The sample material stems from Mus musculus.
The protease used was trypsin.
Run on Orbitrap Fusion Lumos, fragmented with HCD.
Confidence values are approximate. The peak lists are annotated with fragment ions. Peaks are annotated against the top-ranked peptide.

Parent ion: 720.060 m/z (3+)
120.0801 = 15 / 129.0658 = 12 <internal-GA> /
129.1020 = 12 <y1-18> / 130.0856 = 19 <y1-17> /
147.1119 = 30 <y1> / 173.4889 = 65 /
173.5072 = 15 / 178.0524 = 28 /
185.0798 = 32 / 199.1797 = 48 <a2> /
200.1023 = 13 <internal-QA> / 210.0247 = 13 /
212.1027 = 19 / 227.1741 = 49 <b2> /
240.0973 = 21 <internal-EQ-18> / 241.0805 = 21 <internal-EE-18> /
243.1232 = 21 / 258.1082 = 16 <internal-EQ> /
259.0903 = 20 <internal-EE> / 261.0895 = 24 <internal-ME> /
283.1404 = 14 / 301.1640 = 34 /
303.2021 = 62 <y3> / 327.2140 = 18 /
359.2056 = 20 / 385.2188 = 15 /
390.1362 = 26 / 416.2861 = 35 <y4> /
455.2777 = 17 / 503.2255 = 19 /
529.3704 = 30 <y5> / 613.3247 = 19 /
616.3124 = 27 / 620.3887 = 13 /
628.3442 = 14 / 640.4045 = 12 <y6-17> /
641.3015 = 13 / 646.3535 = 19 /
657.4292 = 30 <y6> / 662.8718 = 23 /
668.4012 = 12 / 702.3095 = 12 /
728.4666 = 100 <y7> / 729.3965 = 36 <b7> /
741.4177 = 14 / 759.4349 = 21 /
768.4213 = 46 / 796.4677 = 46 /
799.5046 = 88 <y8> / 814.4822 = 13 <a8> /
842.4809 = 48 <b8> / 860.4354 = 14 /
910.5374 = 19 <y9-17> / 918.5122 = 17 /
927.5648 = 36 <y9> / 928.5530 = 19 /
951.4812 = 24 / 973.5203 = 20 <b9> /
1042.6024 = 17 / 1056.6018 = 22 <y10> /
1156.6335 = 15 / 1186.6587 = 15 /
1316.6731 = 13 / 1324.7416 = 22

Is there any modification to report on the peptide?
Yes, the peptide is modified: carbamidomethylation on C4.

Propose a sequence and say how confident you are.
ILLC(cam)TGAIMEEQAAQLLGVK
ID confidence: 0.99
Probable second peptide in the scan: IIGFGSALLEEVDPNPANFVGAGIIHTK/4 at m/z 720.64, with 385.2188 [y3], 646.3535 [b7], 759.4349 [b8], 796.4677 [y8], 1042.6024 [y10], 1324.7416 [y13]